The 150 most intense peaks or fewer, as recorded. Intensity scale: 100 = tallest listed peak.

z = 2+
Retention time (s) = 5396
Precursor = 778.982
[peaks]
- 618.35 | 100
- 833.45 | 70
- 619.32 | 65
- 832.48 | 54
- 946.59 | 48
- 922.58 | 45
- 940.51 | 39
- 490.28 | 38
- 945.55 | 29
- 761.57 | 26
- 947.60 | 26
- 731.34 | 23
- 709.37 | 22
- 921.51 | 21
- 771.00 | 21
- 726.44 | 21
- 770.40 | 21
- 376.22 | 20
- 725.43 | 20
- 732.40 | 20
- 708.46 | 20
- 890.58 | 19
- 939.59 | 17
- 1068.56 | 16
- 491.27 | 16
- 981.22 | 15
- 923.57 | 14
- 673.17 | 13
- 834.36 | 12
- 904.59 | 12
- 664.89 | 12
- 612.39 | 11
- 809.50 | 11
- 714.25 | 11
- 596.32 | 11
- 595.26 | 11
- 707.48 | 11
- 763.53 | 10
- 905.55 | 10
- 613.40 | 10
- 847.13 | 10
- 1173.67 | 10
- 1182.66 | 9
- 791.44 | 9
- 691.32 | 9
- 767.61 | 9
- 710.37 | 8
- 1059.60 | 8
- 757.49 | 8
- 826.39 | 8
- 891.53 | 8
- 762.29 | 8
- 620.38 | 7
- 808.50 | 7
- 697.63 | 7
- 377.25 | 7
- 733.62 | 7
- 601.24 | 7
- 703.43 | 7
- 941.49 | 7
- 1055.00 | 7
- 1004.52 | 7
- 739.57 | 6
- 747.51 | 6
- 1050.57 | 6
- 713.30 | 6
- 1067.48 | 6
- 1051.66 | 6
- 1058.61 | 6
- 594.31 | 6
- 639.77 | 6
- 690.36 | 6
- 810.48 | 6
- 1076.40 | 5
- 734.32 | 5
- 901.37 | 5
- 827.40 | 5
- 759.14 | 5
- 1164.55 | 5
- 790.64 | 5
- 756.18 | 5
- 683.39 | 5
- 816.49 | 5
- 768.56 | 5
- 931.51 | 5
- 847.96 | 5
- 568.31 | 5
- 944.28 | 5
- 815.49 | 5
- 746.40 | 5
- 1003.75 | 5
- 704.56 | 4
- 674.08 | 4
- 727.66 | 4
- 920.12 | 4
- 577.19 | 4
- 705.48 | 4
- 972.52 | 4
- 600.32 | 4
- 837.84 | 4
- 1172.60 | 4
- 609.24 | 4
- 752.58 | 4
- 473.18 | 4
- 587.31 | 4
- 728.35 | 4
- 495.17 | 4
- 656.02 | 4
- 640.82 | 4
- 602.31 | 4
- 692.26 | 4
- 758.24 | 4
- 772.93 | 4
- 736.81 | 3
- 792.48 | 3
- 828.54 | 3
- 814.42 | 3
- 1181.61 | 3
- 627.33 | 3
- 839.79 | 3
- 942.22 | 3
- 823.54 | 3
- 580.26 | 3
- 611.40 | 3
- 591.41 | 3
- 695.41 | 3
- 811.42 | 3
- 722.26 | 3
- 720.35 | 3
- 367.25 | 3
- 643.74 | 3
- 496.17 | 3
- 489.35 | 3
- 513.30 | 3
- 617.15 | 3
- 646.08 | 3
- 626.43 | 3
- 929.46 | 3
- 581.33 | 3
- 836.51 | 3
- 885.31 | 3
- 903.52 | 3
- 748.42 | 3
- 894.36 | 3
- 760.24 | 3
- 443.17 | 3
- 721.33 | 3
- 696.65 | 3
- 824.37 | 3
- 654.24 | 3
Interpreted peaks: 376.22 y1 +K[+229.1629], 490.28 y2 +N, 618.35 y3 +Q, 731.34 y4 +I, 832.48 y5 +T, 945.55 y6 +I, 1058.61 y7 +L, 673.17 y10++ +TAN, 612.39 b6, 725.43 b7 +I, 826.39 b8 +T, 939.59 b9 +I, 1181.61 b11 +QN, 600.32 y3-H2O, 814.42 y5-H2O, 815.49 y5-NH3, 367.25 b4-H2O, 594.31 b6-H2O, 595.26 b6-NH3, 707.48 b7-H2O, 708.46 b7-NH3, 808.50 b8-H2O, 809.50 b8-NH3, 921.51 b9-H2O, 1050.57 b10-NH3, 377.25 y1 13C, 491.27 y2 13C, 810.48 b8-NH3 13C, 827.40 b8 13C
Candidate peptides:
#1 LVTANLITIQNK[+229.1629] | near certain
Mods: a TMT 6/10/11-plex tag on K12; Formula: C67[13C]4H126N17[15N]O20; Monoisotopic mass: 1555.9500 Da; Bond coverage: 8 of 11; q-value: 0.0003; Protein match: Arsenite methyltransferase (AS3MT, Q9HBK9); Taxon: Homo sapiens; Stretches of unproven order: L1-V2, T3-N5

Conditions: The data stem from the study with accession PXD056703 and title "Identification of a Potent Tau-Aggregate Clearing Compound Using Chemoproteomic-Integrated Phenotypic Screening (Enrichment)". organism=Homo sapiens. Recorded for this sample: strain: SH-SY5Y; material: cell lysate; extract: streptavidin enrichment of probe-labelled proteins. The proteins had been digested by trypsin. Spectra were recorded on Orbitrap Fusion Lumos using CID fragmentation. Fragment masses are of low resolution, good to about 0.5 m/z.